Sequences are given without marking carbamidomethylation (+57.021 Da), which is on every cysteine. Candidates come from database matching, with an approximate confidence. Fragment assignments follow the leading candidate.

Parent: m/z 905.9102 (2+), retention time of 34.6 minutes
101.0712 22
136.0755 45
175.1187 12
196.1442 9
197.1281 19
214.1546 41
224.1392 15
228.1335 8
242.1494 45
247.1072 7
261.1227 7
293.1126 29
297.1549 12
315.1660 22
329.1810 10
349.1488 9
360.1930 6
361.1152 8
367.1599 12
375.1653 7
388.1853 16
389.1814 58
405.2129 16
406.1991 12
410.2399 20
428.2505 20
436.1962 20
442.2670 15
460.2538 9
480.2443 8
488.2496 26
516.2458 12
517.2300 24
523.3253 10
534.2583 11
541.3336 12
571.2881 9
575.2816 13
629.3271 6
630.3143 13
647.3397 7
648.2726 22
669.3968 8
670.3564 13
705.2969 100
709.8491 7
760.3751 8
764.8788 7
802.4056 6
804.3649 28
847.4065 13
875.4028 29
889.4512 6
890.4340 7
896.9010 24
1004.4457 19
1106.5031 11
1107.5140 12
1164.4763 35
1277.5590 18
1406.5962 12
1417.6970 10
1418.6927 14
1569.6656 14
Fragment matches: 175.1187 y1; 436.1962 y3; 648.2726 y5; 705.2969 y6; 804.3649 y7; 875.4028 y8; 1004.4457 y9; 1164.4763 y10; 1277.5590 y11; 1406.5962 y12; 1569.6656 y13; 242.1494 b2; 405.2129 b3; 534.2583 b4; 647.3397 b5; 224.1392 b2-H2O; 388.1853 b3-NH3; 516.2458 b4-H2O; 517.2300 b4-NH3; 629.3271 b5-H2O; 630.3143 b5-NH3; 101.0712 a1; 214.1546 a2; 896.9010 parent-H2O 2+; 228.1335 internal AVG; 293.1126 internal YE; 361.1152 internal CEA; 406.1991 internal LYE; 136.0755 Imm-Y
Rank 1: QLYELCEAVGPDCTR
Certainty: 99%
Other contenders: -
Mods: only the fixed ones; Elemental formula: C75H119N21O27S2; Matched intensity: 60%; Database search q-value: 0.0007; Protein match: Serine/threonine-protein phosphatase 2A 65 kDa regulatory subunit A alpha isoform (PP2AA1, Q38845); Protein positions: 264-278; Taxon: Arabidopsis thaliana; Neutral mass: 1809.806 Da; Cleavage: one end was not made by the enzyme

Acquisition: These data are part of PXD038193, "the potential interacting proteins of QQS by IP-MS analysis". Derived from Arabidopsis thaliana. Conditions of this sample: material: anthers; time: flower stage 12-15; genotype: QQS overexpression (35S:QQS-Flag); extract: anti-FLAG immunoprecipitation. Proteolytic enzyme: trypsin. These are HCD spectra acquired on LTQ.